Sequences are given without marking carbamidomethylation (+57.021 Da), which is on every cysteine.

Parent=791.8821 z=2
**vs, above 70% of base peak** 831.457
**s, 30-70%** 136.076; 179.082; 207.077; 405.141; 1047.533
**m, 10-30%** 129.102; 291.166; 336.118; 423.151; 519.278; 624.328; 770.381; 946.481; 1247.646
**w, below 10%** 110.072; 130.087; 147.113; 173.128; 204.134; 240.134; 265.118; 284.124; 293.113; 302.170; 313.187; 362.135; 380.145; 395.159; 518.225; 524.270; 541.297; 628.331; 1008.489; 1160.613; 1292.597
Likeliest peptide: (carb)-YESLTDPSKLDSGK, probability 85% / something unlisted, probability 15%
PTMs: carbamylation on the N-terminus
Formula: C67H107N17O27
Theoretical neutral mass: 1581.7522 Da
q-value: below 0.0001
Measured neutral mass: 1581.750 Da
Residues whose order the peaks leave open: P7-K9, L10-D11
Peak identities:
  129.102 y1-H2O
  130.087 y1-NH3
  136.076 imm Y
  147.113 y1
  179.082 a1
  204.134 y2
  207.077 b1
  291.166 y3
  302.170 internal SLT
  313.187 internal PSK
  336.118 b2
  395.159 a3
  405.141 b3-H2O
  423.151 b3
  518.225 b4-H2O
  519.278 y5
  524.270 y10^2
  541.297 internal PSKLD
  624.328 y12^2
  628.331 internal PSKLDS
  831.457 y8
  946.481 y9
  1047.533 y10
  1160.613 y11
  1247.646 y12
  1292.597 b11

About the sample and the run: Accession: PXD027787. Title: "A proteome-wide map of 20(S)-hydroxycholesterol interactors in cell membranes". The biological source of the sample is Mus musculus. Proteins were proteolysed with trypsin. Acquired with HCD fragmentation.